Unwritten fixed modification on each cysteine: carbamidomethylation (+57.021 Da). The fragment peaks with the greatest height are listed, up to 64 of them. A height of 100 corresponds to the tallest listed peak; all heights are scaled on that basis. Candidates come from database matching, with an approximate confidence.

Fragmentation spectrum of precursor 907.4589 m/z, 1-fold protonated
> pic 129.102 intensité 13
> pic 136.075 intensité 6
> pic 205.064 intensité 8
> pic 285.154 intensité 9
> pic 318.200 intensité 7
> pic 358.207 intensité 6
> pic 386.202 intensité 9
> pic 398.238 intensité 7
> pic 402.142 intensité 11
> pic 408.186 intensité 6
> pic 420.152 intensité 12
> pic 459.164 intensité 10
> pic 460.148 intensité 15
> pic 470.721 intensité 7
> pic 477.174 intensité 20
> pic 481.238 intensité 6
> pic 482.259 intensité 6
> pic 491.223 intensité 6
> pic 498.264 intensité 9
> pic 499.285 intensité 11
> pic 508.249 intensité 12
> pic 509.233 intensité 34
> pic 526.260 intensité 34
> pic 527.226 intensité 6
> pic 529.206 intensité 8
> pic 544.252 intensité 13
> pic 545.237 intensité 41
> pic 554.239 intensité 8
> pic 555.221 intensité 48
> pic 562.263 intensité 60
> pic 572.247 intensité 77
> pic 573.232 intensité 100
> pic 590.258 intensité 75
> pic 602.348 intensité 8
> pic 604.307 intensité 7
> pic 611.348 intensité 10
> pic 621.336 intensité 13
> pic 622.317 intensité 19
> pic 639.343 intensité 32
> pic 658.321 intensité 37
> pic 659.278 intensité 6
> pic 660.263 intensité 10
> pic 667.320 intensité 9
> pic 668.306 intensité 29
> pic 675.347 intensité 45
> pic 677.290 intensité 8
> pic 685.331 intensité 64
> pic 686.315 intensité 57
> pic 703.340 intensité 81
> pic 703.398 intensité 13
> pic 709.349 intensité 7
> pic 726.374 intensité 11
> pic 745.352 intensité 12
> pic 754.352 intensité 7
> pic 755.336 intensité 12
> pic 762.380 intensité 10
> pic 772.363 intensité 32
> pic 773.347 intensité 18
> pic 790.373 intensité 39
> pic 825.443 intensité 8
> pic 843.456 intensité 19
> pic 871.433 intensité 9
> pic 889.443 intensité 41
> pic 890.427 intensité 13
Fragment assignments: 573.232: b6-NH3+, 703.340: b7+, 572.247: b6-H2O+, 590.258: b6+, 685.331: b7-H2O+, 562.263: a6+, 686.315: b7-NH3+, 675.347: a7+, 889.443: precursor-H2O+, 790.373: b8+, 526.260: b6-CH4SO+, 772.363: b8-H2O+, 639.343: b7-CH4SO+, 477.174: b5+, 843.456: precursor-CH4SO+, 773.347: b8-NH3+, 460.148: b5-NH3+, 890.427: precursor-NH3+, 703.398: y7+, 420.152: b4+, 726.374: b8-CH4SO+, 402.142: b4-H2O+, 459.164: b5-H2O+, 762.380: a8+, 386.202: int TNGI, 285.154: int NGI, 205.064: b2+, 602.348: y6+, 398.238: int NGIL, 318.200: y3+
Candidates: {"GM[Oxidation]TNGILSV": "very high, 99%"}
Theoretical neutral mass: 906.4481 Da
Precursor error: +3.9 ppm
Bond coverage: 7 of 8
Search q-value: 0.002
Protein: U3 small nucleolar RNA-associated protein 15 homolog (UTP15, Q8TED0)
Location: 307-315
Observed mass: 906.452 Da

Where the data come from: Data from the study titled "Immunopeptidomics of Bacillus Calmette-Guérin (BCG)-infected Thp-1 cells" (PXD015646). The sample: organism: Homo sapiens infected with Mycobacterium bovis BCG; strain: THP-1; material: macrophage-like cells (PMA-differentiated); treatment: infection with BCG-GFP; extract: HLA class I-bound peptides (W6/32 immunoprecipitation); fraction: pooled even HPLC fractions. Proteolytic digestion was not part of the sample preparation. MS used: Orbitrap Fusion Lumos.